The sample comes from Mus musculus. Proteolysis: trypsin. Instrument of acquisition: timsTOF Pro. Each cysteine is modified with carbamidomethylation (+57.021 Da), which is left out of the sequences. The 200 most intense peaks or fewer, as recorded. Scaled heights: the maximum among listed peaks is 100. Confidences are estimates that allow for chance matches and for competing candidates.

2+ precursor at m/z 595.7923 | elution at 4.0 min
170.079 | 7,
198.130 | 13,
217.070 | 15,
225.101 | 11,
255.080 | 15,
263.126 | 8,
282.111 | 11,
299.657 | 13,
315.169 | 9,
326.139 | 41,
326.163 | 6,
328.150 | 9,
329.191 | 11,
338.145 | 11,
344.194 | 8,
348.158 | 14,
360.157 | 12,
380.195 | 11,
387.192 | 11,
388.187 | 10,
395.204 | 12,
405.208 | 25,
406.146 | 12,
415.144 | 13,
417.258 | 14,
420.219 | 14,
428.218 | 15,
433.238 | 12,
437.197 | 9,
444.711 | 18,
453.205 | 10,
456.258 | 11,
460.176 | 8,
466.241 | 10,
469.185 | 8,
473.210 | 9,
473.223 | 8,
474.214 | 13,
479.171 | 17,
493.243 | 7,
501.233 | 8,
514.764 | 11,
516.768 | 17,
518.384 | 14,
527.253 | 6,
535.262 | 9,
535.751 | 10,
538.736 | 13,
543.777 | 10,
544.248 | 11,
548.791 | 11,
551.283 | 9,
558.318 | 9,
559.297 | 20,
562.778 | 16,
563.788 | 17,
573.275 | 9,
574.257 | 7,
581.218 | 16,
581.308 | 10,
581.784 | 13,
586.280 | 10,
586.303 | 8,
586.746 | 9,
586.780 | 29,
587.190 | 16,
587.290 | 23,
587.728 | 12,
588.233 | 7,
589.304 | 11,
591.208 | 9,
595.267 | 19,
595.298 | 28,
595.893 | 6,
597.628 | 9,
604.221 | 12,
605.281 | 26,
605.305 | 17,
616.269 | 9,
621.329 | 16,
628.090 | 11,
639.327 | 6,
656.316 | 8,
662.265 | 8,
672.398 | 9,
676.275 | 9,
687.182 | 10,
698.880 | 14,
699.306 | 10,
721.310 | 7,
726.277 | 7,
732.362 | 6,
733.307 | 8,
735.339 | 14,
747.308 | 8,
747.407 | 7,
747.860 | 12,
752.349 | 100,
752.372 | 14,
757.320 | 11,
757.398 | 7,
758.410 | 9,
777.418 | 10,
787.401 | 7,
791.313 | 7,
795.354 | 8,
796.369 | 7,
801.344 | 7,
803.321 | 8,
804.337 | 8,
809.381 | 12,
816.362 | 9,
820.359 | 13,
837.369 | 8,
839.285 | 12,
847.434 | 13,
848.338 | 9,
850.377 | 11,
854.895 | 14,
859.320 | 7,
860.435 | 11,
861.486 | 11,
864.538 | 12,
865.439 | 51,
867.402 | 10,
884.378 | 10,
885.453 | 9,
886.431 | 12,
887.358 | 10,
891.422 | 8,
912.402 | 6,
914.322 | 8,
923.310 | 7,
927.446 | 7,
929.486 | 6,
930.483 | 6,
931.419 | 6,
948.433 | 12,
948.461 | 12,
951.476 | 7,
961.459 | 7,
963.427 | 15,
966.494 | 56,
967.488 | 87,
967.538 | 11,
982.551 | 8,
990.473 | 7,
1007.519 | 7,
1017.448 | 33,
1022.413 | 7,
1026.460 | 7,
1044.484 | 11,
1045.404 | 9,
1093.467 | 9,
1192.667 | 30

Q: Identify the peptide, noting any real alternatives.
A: SHTLFAESGNK, 99%

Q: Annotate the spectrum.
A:
| m/z | ion |
|---|---|
| 405.21 | y4 |
| 605.28 | y6 |
| 752.35 | y7 |
| 865.44 | y8 |
| 966.49 | y9 |
| 225.10 | b2 |
| 326.14 | b3 |
| 586.30 | b5 |
| 1044.48 | b10 |
| 387.19 | y4-H2O |
| 388.19 | y4-NH3 |
| 735.34 | y7-NH3 |
| 847.43 | y8-H2O |
| 948.46 | y9-H2O |
| 639.33 | b6-H2O |
| 912.40 | b9-H2O |
| 1026.46 | b10-H2O |
| 586.78 | precursor-H2O++ |
| 587.29 | precursor-NH3++ |

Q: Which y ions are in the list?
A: y4, y6, y7, y8 and y9.

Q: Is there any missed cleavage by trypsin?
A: Zero missed sites.

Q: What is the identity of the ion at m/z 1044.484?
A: Assignment for m/z 1044.484: b10, i.e. the first 10 residues (SHTLFAESGN), charge 1+.